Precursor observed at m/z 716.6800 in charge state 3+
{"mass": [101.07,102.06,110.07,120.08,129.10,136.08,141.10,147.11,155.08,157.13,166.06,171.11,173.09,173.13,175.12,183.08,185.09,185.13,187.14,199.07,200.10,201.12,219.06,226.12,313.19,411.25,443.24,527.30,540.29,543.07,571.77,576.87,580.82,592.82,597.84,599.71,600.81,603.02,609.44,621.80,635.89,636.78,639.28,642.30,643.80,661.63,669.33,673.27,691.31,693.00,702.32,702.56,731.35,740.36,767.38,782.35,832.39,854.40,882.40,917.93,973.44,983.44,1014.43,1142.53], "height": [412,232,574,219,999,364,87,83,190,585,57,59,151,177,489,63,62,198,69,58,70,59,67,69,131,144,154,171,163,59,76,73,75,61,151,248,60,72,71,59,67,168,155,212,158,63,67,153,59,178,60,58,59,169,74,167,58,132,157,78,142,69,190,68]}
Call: ALQATVGNSYKC(+57.02)NAEEHVR at M+1 (confidence 90%)
Modifications: carbamidomethylation on C12
Formula: C89H143N29O31S
Calculated mass: 2146.0226 Da
Explained intensity: 46%
Bond coverage: 12 of 18
Organism: Homo sapiens
Observed mass: 2147.018 Da (M+1 peak)
Order taken from the database: A1-L2, T5-V6, G7-Y10, H17-V18
Ion assignments: 175.12 = y1, 411.25 = y3, 540.29 = y4, 669.33 = y5, 740.36 = y6, 854.40 = y7, 1014.43 = y8, 1142.53 = y9, 571.77 = y9++, 782.35 = y13++, 882.40 = y15++, 917.93 = y16++, 185.13 = b2, 313.19 = b3, 973.44 = y17-NH3++, 731.35 = b14-NH3++, 157.13 = a2, 101.07 = imm(Q), 102.06 = imm(E), 110.07 = imm(H), 136.08 = imm(Y)

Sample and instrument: Sample: Homo sapiens. Conditions of this sample: material: peripheral blood mononuclear cells; treatment: inflammatory stimulation; extract: cytoplasmic protein fraction; method: Q Exactive, shotgun LC-MS/MS. The proteins underwent trypsin digestion. Fragmentation | HCD.